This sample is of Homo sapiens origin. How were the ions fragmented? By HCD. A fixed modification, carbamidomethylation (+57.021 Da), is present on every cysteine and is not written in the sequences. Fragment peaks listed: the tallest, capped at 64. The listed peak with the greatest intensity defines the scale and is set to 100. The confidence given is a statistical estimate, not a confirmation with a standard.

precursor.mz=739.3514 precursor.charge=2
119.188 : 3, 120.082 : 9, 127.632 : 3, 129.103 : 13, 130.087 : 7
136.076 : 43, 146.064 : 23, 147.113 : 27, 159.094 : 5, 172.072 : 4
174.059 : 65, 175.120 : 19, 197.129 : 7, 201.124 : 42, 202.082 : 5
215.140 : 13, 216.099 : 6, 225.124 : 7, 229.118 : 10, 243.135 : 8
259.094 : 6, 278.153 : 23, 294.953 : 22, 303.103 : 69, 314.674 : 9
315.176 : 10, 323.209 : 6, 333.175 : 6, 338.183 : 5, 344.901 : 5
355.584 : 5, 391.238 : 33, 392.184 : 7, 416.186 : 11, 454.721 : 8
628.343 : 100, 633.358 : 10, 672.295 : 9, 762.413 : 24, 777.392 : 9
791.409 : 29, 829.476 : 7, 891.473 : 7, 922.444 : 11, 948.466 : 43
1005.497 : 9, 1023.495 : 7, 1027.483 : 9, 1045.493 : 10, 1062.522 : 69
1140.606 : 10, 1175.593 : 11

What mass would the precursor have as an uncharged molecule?
In daltons, 1476.688, from (m/z − 1.00728) × 2.

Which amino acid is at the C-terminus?
The residue is lysine (K).

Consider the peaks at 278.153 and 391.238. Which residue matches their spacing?
Taking the difference yields 113.085, in agreement with leucine or isoleucine (L/I), residue mass 113.084.

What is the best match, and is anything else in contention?
#1 [Acetyl]-MEINGEEEILMK [0.99]

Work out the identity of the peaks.
303.10  b2
1062.52  y9
174.06  b1
948.47  y8
391.24  y3
147.11  y1
762.41  y6
146.06  a1
278.15  y2
215.14  EI-CO internal
129.10  y1-H2O
416.19  b3
1175.59  y10
1045.49  y9-NH3
633.36  y5
243.14  EI internal
225.12  EI-H2O internal
130.09  y1-NH3
259.09  EE internal
172.07  NG internal

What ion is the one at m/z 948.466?
m/z 948.466 = y8; the last 8 residues (GEEEILMK), charge 1+.